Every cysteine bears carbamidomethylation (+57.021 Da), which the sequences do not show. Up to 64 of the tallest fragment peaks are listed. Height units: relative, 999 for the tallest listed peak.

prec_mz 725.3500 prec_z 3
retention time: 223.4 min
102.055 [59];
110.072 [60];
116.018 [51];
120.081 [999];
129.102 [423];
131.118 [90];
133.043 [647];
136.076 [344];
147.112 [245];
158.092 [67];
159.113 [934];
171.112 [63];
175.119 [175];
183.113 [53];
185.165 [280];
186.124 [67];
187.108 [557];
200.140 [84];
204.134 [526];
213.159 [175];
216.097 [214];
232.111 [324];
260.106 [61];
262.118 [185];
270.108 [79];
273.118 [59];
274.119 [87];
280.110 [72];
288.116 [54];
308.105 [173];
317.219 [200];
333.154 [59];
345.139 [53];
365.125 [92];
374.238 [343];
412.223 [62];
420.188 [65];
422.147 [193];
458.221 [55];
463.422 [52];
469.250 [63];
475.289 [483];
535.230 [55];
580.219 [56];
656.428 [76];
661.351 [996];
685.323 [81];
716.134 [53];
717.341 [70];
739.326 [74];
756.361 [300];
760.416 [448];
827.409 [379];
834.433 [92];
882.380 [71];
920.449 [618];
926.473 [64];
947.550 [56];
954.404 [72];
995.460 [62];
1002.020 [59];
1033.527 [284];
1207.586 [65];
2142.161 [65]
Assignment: SVSQGFCFNILCVGETGLGK selected as M+1
Match probability: 0.40
Next best: SVSQGFCFN[Deamidated]ILCVGETGLGK (0.30); SVSQ[Deamidated]GFCFNILCVGETGLGK (0.20)
Protein: Septin-6 (SEPTIN6, Q14141); Protein positions: 36-55; Observed mass: 2173.028 Da (M+1 peak)
Labelled peaks (best match): 147.112 [y(1)], 204.134 [y(2)], 317.219 [y(3)], 159.113 [y(3)^2+], 374.238 [y(4)], 475.289 [y(5)], 661.351 [y(7)], 760.416 [y(8)], 920.449 [y(9)], 1033.527 [y(10)], 187.108 [b(2)], 129.102 [y(1)-H2O], 186.124 [y(2)-H2O], 171.112 [internal GL], 216.097 [internal SQ], 232.111 [internal CV-CO], 260.106 [internal CV], 262.118 [internal FN], 273.118 [internal SQG], 280.110 [internal FC-CO], 308.105 [internal FC], 333.154 [internal QGF], 345.139 [internal GETG], 365.125 [internal GFC], 420.188 [internal SQGF], 422.147 [internal CFN], 535.230 [internal CFNI], 102.055 [E immonium], 120.081 [F immonium], 133.043 [C(cam) immonium]

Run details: The sample was sourced from Homo sapiens. Sample conditions: material: peripheral blood mononuclear cells; treatment: untreated control; extract: cytoplasmic proteins; method: LC-MS/MS, Q Exactive. The proteins were cleaved with trypsin. Fragmentation by HCD.